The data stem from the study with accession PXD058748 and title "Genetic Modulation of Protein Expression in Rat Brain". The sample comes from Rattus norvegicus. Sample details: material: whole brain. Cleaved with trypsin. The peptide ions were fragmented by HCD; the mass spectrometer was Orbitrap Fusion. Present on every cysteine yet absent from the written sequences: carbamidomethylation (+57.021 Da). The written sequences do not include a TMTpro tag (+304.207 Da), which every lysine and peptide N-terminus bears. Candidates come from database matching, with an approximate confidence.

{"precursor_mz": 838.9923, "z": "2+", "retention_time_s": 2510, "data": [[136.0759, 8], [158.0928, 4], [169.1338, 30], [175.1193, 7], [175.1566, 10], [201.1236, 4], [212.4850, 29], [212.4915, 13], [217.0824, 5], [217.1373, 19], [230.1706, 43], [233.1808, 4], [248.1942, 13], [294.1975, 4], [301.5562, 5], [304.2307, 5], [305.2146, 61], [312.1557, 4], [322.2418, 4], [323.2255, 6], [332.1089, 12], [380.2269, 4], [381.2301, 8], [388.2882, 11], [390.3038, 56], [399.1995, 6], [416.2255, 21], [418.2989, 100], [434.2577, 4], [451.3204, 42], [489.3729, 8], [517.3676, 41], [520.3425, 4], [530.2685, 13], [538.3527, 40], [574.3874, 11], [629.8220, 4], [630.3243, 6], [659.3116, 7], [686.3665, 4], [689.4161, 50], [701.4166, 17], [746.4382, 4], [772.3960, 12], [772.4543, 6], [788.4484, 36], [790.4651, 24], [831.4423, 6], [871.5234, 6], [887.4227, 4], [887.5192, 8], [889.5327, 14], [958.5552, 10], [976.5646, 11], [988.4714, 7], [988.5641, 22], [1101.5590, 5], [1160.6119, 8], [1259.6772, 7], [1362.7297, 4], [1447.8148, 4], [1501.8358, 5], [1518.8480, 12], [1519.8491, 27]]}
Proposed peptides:
* LVGDTVSYSK: 99%
Modifications: only the fixed ones | Elemental formula: C63[13C]14H127N13[15N]4O23 | Calculated mass: 1675.9642 Da | Precursor error: +3.5 ppm | Explained intensity: 60% | Bonds covered: 9 of 9 | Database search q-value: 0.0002 | Source protein: Sodium-dependent phosphate transporter 2 (Slc20a2, Q63488) | Location: 417-426 | Species: Rattus norvegicus | Observed mass: 1675.970 Da
Peak assignments:
418.30,b1
305.21,tag ion
390.30,a1
689.42,b4
451.32,y1
517.37,b2
538.35,y2
788.45,y4
790.47,b5
988.56,y6
701.42,y3
889.53,b6
574.39,b3
976.56,b7
958.56,b7-H2O
887.52,y5
489.37,a2
1160.61,y8
136.08,imm. Y
1259.68,y9
772.45,b5-H2O
871.52,b6-H2O
217.08,internal DT
201.12,internal TV
520.34,y2-H2O